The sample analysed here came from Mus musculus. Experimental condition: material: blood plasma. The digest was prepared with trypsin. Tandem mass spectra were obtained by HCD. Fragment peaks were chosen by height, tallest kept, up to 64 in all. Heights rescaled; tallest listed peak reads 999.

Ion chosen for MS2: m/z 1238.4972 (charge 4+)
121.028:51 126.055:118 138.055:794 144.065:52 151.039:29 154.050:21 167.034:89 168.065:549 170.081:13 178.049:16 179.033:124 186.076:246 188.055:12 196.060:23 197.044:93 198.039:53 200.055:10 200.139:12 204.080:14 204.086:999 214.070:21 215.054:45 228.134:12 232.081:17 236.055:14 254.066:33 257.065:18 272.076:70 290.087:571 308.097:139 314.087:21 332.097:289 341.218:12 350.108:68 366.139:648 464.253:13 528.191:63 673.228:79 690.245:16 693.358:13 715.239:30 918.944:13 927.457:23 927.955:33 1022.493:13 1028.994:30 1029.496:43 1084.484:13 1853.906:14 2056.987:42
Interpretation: NLINDYVSNQTQGM[+15.9949]IK with an N-glycan of about 3097 Da, composition not settled [very likely]
Observed mass: 4949.960 Da
Fragment annotation: {"oxonium HexNAc fragment": 138.055, "oxonium HexNAc fragment": 144.065, "oxonium HexNAc-2H2O": 168.065, "oxonium HexNAc-H2O": 186.076, "a2": 200.139, "oxonium HexNAc": 204.086, "b2": 228.134, "b3": 341.218, "oxonium HexHexNAc": 366.139, "y4": 464.253, "oxonium Hex2HexNAc": 528.191, "y6": 693.358, "Y0²⁺": 927.457, "Y0²⁺ M+1": 927.955, "y9": 1022.493, "Y1²⁺": 1028.994, "Y1²⁺ M+1": 1029.496, "Y0": 1853.906, "Y1": 2056.987}